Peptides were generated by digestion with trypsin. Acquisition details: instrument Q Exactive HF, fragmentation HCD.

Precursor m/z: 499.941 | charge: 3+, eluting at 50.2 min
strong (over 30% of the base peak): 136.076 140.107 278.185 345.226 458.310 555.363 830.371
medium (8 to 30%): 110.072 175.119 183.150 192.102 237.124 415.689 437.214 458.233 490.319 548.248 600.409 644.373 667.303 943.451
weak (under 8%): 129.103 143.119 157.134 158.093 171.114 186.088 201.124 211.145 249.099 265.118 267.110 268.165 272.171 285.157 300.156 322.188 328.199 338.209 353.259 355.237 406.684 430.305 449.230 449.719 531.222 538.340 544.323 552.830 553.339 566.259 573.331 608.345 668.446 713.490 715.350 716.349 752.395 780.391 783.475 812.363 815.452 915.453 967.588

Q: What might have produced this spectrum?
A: YTEHK[Propionyl]DIPLGIR - high

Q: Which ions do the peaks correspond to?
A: y5 at 555.363, immonium Y at 136.076, b6 at 830.371, y4 at 458.310, y5++ at 278.185, y3 at 345.226, y1 at 175.119, b6++ at 415.689, internal-IP-CO at 183.150, b7 at 943.451, immonium H at 110.072, a2 at 237.124, internal-HK[Propionyl]D at 437.214, y7 at 783.475, y9++ at 552.830, internal-EHK[Propionyl]D at 566.259, y5-NH3 at 538.340, internal-IP at 211.145, internal-PLG at 268.165, y3-NH3 at 328.199, internal-EH at 267.110, b4 at 531.222, y1-NH3 at 158.093, b6-H2O at 812.363, b6-H2O++ at 406.684, b2 at 265.118, y6 at 668.446, y8 at 967.588, y9-NH3++ at 544.323, internal-HK[Propionyl] at 322.188, internal-LG at 171.114, internal-K[Propionyl]D at 300.156, internal-EH-H2O at 249.099, internal-LG-CO at 143.119, y10-H2O++ at 608.345, b5 at 715.350

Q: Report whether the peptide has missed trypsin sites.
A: Missed cleavages: none.

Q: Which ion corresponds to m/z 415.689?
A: m/z 415.689 = b6++; the first 6 residues (YTEHKD), charge 2+.

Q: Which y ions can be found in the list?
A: y1, y3, y4, y5, y6, y7, y8 and y9.